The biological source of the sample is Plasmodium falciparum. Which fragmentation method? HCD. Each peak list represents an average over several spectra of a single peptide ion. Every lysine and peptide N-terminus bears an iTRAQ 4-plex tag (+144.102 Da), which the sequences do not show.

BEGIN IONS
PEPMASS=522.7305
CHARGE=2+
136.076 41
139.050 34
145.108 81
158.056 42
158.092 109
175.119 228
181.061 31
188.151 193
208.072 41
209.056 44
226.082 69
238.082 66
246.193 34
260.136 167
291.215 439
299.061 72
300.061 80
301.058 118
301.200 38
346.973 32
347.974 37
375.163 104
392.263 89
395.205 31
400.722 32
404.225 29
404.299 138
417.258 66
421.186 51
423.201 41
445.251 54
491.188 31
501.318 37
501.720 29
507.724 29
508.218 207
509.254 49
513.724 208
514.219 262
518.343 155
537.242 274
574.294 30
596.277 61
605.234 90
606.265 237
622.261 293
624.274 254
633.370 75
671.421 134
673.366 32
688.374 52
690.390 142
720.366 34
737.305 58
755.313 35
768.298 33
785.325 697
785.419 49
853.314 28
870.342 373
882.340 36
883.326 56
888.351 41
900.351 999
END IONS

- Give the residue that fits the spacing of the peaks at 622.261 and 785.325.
  The separation is 163.064, consistent with tyrosine (Y) at residue mass 163.063.

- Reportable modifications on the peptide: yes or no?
  Negative.

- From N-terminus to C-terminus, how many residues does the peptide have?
  It contains 7 residues.

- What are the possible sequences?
  DYNSMDR 0.99

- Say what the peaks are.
  - 136.08: Y immonium
- 145.11: whole tag
- 158.09: y1-NH3
- 175.12: y1
- 260.14: b1
- 395.21: a2
- 421.19: y3
- 423.20: b2
- 491.19: y4-NH3
- 508.22: y4
- 513.72: parent-H2O^2
- 514.22: parent-NH3^2
- 537.24: b3
- 596.28: a4
- 605.23: y5-NH3
- 606.27: b4-H2O
- 622.26: y5
- 624.27: b4
- 737.31: b5-H2O
- 755.31: b5
- 768.30: y6-NH3
- 785.33: y6
- 853.31: b6-NH3
- 870.34: b6

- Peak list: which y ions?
  y1, y3, y4, y5 and y6.